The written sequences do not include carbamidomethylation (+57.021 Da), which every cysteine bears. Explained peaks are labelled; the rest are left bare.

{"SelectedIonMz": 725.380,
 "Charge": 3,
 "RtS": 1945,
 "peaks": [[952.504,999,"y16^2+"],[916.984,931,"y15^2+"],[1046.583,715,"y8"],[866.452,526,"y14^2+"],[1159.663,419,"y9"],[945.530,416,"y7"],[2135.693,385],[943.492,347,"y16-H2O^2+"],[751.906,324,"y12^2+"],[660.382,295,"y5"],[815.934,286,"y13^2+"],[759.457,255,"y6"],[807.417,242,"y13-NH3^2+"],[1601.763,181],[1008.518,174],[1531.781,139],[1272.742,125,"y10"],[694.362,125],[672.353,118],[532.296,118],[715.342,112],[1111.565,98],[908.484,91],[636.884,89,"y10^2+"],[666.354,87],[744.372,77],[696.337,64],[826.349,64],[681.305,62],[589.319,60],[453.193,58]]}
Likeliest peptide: AAQATTQDDLLTWVKNDKR
Probability correct: 0.99
Alternatives: none found
Elemental formula: C93H152N28O32 | Monoisotopic mass: 2173.1127 Da | Explained intensity: 75% | Cleavages seen: 11 of 18

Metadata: The sample under study is from Arabidopsis thaliana. Sample details: strain: Col-0; time: 2.5 weeks growth; medium: soil, 16 hour photoperiod. enzyme=trypsin. Acquisition was done on Q Exactive.